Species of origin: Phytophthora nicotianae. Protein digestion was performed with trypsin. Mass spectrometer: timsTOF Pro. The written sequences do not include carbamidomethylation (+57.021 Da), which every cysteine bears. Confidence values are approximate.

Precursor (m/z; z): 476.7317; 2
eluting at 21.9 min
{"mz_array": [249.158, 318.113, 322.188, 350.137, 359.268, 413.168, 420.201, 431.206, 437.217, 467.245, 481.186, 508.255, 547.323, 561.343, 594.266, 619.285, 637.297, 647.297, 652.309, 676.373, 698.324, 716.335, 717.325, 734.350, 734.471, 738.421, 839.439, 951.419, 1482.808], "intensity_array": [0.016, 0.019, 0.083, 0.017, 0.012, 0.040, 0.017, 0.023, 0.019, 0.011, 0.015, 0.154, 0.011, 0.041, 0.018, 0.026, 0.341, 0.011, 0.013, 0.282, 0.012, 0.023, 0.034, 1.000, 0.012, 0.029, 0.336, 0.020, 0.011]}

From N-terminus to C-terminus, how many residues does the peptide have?
Peptide length = 8 residues.

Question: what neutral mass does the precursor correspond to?
Using (m/z − 1.00728) × 2, the mass is 951.449 Da.

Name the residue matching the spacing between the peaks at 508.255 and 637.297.
For a gap of 129.042, the match is glutamate (E), with residue mass 129.043.

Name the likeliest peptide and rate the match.
AFPEADFR (0.99)

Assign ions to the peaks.
* 322.188 = y2
* 437.217 = y3
* 508.255 = y4
* 637.297 = y5
* 734.350 = y6
* 619.285 = y5-H2O
* 716.335 = y6-H2O
* 717.325 = y6-NH3
* 413.168 = internal PEAD
Probable second peptide in the scan: IYDAMIVK/2 at m/z 476.76, with y3 359.268, y5 561.343, b5 594.266, y6 676.373, y7 839.439